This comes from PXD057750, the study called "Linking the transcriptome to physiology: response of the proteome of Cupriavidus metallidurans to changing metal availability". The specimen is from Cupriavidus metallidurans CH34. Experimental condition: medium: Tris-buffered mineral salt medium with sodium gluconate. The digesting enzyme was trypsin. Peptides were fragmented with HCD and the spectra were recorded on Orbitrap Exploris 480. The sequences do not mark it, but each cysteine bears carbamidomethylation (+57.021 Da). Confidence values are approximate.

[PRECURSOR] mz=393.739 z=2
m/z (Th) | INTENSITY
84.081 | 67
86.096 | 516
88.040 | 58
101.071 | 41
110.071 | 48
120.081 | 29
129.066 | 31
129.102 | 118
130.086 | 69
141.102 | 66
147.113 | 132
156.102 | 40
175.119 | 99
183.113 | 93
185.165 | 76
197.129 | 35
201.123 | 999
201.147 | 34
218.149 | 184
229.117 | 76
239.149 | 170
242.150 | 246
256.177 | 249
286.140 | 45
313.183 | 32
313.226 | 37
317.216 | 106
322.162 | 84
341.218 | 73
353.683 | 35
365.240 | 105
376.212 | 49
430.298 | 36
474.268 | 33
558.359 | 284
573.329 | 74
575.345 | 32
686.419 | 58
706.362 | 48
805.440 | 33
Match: DLGALVAK, probability 99%
Modified residues: none
Calculated monoisotopic mass: 785.4647 Da
Backbone bonds with an ion: 6 of 7
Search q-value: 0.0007
Protein match: Dihydroxy-acid dehydratase (ilvD, Q1LEH9)
Taxon: Cupriavidus metallidurans
Precursor neutral mass: 785.463 Da
Order not fixed by the main ion series: D1-L2
Peak labels: 147.11: y(1) +K, 218.15: y(2) +A, 317.22: y(3) +V, 430.30: y(4) +L, 558.36: y(6) +GA, 229.12: b(2) +DL, 286.14: b(3) +G, 129.10: y(1)-H2O, 130.09: y(1)-NH3, 88.04: a(1), 201.12: a(2), 101.07: int GA-CO, 129.07: int GA, 242.15: int LGA, 341.22: int GALV, 84.08: imm. K-NH3, 86.10: imm. L/I